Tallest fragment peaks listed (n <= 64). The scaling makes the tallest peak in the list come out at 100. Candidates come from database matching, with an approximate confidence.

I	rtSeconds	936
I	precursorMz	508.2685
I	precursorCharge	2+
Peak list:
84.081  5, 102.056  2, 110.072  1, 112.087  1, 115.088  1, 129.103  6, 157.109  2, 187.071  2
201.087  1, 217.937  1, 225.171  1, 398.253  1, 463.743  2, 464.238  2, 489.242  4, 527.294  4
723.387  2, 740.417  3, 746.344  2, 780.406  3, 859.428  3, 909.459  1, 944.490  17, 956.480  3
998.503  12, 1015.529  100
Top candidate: RLQEGRGEA
Confidence: highly likely
PTMs: none
Calculated monoisotopic mass: 1014.5207 Da
Precursor mass error: +1.8 ppm
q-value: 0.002
Neutral mass: 1014.522 Da
Residues whose order the peaks leave open: G5-R6, G7-E8
Peak identities: 489.242: y5, 746.344: y7, 859.428: y8, 398.253: b3, 527.294: b4, 740.417: b6, 463.743: b8^2+, 201.087: y2-H2O, 723.387: b6-NH3, 780.406: b7-NH3, 909.459: b8-NH3, 1015.529: parent, 102.056: Imm-E, 112.087: Imm-R-NH3

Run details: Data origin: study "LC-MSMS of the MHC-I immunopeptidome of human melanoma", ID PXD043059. Taxonomy: Homo sapiens. Conditions of this sample: extract: MHC class I immunoprecipitated peptides. Keep in mind that nobody digested this sample with a protease before measuring it. Instrument for these spectra: orbitrap.